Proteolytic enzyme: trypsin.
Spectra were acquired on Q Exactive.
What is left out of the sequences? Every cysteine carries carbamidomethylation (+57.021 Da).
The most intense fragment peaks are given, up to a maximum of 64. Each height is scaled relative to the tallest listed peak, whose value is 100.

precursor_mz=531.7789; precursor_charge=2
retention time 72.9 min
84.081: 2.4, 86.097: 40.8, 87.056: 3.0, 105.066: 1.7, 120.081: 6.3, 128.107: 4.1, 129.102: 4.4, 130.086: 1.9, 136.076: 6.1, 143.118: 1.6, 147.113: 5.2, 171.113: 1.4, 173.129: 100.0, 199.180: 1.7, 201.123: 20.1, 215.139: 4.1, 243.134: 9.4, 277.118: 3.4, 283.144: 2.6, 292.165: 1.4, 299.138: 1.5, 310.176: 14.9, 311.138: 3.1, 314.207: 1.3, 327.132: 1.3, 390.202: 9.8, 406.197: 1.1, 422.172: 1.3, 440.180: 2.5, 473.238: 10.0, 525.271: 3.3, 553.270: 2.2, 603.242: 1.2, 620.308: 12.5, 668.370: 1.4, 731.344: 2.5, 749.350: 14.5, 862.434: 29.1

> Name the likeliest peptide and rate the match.
SIIEFYYK - 0.99

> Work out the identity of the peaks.
| m/z | ion |
|---|---|
| 147.113 | y1 +K |
| 310.176 | y2 +Y |
| 473.238 | y3 +Y |
| 620.308 | y4 +F |
| 749.350 | y5 +E |
| 862.434 | y6 +I |
| 201.123 | b2 +SI |
| 314.207 | b3 +I |
| 129.102 | y1-H2O |
| 130.086 | y1-NH3 |
| 292.165 | y2-H2O |
| 731.344 | y5-H2O |
| 173.129 | a2 |
| 215.139 | internal-IE-CO |
| 243.134 | internal-IE |
| 277.118 | internal-EF |
| 283.144 | internal-FY-CO |
| 299.138 | internal-YY-CO |
| 311.138 | internal-FY |
| 327.132 | internal-YY |
| 390.202 | internal-IEF |
| 422.172 | internal-EFY-H2O |
| 440.180 | internal-EFY |
| 603.242 | internal-EFYY |
| 84.081 | imm(K-NH3) |
| 86.097 | imm(L/I) |
| 120.081 | imm(F) |
| 136.076 | imm(Y) |

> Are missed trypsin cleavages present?
Zero.

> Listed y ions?
y1, y2, y3, y4, y5 and y6.